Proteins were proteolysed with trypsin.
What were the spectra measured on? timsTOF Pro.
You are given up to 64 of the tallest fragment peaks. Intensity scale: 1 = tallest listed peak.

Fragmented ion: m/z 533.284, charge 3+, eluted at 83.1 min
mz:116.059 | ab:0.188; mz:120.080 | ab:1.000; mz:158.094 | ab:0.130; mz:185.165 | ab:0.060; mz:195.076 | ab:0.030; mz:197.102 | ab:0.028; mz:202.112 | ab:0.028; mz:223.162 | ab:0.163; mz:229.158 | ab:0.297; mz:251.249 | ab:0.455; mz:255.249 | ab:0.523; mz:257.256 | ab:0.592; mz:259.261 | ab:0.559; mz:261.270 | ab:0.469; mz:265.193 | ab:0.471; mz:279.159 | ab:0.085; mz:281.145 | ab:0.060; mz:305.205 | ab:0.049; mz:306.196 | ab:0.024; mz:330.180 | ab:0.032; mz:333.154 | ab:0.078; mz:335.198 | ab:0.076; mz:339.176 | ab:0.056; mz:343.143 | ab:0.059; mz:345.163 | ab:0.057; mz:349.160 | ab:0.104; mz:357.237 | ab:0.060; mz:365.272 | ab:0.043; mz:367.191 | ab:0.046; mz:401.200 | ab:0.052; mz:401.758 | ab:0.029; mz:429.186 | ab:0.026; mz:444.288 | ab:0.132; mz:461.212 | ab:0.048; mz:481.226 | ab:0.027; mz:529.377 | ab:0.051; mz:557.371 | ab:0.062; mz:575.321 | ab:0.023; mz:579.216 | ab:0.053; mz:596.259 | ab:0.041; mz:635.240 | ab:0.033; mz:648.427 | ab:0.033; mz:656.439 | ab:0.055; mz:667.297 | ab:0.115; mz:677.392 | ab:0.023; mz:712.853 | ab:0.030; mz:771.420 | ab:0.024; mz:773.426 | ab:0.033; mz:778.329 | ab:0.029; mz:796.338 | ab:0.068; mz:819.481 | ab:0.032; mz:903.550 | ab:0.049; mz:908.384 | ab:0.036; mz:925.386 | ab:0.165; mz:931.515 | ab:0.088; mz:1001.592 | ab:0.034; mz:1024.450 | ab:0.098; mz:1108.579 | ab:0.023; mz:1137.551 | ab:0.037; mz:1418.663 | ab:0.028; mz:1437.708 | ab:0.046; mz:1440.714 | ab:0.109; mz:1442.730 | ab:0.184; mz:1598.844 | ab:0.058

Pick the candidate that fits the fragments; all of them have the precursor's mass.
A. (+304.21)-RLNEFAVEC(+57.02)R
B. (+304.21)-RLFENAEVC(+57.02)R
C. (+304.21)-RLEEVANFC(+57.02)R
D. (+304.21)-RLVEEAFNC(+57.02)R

Option D.

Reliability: 99%
Peak assignments:
| m/z | ion |
|---|---|
| 596.259 | y4 |
| 667.297 | y5 |
| 796.338 | y6 |
| 925.386 | y7 |
| 1024.450 | y8 |
| 401.758 | b4²⁺ |
| 158.094 | y1-NH3 |
| 778.329 | y6-H2O |
| 557.371 | b2-NH3 |
| 656.439 | b3-NH3 |
| 333.154 | int. AFN |
| 120.080 | imm(F) |